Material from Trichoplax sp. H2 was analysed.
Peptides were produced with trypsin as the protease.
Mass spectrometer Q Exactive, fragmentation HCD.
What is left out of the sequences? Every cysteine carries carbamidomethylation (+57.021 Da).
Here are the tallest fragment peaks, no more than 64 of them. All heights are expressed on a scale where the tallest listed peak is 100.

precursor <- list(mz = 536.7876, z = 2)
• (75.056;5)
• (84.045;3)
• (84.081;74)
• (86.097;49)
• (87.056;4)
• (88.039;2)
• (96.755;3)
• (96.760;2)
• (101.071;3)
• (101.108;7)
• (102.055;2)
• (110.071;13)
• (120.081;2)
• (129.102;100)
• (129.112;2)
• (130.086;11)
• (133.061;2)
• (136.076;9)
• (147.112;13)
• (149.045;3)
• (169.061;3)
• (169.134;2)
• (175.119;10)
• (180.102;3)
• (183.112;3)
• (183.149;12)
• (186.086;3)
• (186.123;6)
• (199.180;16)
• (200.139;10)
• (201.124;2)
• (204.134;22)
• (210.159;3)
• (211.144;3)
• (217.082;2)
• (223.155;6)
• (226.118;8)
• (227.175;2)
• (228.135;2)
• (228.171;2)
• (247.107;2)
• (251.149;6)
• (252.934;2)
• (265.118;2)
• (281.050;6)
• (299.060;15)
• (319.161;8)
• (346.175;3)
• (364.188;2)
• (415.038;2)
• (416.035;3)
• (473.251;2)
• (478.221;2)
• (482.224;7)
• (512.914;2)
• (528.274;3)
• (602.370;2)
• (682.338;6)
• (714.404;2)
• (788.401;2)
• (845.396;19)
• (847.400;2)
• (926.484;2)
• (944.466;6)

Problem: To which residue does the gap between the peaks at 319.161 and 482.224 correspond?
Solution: The peaks are 163.063 apart, matching tyrosine (Y) with residue mass 163.063.

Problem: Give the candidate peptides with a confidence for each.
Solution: KVYTVYN[Deamidated]GK - 99%

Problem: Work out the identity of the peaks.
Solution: 129.10 is y1-H2O, 84.08 is imm. K-NH3, 204.13 is y2, 845.40 is y7, 147.11 is y1, 130.09 is y1-NH3, 136.08 is imm. Y, 319.16 is y3, 101.11 is a1, 482.22 is y4, 682.34 is y6, 186.12 is y2-H2O, 944.47 is y8, 528.27 is prec-NH3++, 211.14 is b2-NH3, 210.16 is b2-H2O, 346.18 is internal VYT-H2O, 228.17 is b2, 364.19 is internal VYT

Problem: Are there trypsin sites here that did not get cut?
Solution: 1, namely after K1.

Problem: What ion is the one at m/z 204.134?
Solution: The ion observed at m/z 204.134 is y2. It represents the last 2 residues (GK), charge 1+.